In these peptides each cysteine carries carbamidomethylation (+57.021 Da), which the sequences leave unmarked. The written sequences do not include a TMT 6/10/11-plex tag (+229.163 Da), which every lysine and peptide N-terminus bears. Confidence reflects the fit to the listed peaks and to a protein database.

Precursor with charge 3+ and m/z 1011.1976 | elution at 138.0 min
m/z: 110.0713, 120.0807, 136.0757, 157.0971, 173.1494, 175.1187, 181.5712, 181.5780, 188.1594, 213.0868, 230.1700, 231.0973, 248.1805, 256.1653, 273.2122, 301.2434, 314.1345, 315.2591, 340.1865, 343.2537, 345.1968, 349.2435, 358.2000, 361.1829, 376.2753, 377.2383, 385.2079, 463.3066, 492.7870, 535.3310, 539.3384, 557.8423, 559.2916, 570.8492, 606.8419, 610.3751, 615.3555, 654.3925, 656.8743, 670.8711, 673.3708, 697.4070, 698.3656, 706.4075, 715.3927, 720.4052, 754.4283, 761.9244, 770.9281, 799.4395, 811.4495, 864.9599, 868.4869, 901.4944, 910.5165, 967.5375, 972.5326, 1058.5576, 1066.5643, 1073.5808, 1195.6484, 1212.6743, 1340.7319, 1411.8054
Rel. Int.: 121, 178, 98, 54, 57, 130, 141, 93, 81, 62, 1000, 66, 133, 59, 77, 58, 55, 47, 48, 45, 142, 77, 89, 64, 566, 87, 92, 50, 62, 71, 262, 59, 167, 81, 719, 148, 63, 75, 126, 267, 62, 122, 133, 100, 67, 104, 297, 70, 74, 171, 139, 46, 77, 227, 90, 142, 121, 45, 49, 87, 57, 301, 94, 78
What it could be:
- DVDRIVGLDQVTGMTETAFGSAYK (prob. 0.99)
PTMs: only the fixed ones
Formula: C127[13C]8H217N31[15N]2O43S
Mass error: -0.9 ppm
Backbone bonds with an ion: 18 of 23
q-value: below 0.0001
Protein's organism: Mus musculus
Observed mass: 3030.571 Da
Residues the ladder does not order: V2-D3, I5-G7, L8-D9, T15-E16
Assignments: 120.0807 = imm(F), 136.0757 = imm(Y), 157.0971 = int VG, 213.0868 = int TE-H2O, 230.1700 = intact tag, 231.0973 = int TE, 345.1968 = b(1), 358.2000 = b(4)²⁺, 376.2753 = y(1), 385.2079 = int VGLD, 492.7870 = b(7)²⁺, 539.3384 = y(2), 559.2916 = b(3), 606.8419 = b(9)²⁺, 610.3751 = y(3), 670.8711 = b(10)²⁺, 697.4070 = y(4), 698.3656 = b(4)-NH3, 715.3927 = b(4), 720.4052 = b(11)²⁺, 754.4283 = y(5), 761.9244 = b(12)-H2O²⁺, 770.9281 = b(12)²⁺, 799.4395 = b(13)²⁺, 811.4495 = b(5)-NH3, 864.9599 = b(14)²⁺, 901.4944 = y(6), 910.5165 = b(6)-NH3, 967.5375 = b(7)-NH3, 972.5326 = y(7), 1073.5808 = y(8), 1195.6484 = b(9)-NH3, 1212.6743 = b(9), 1340.7319 = b(10)

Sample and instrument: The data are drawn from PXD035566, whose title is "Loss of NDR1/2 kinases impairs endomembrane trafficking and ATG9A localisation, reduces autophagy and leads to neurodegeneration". Organism: Mus musculus. Recorded for this sample: strain: C57BL/6J background; material: hippocampus; time: postnatal day 20; extract: total proteome (phospho-enrichment flow-through), high-pH reversed-phase fraction; tmt mix: 5 control and 5 Ndr1/2 double knockout hippocampi; fraction: high-pH fraction 4. enzyme=trypsin. The spectra come from Orbitrap Eclipse, and fragmentation was by HCD.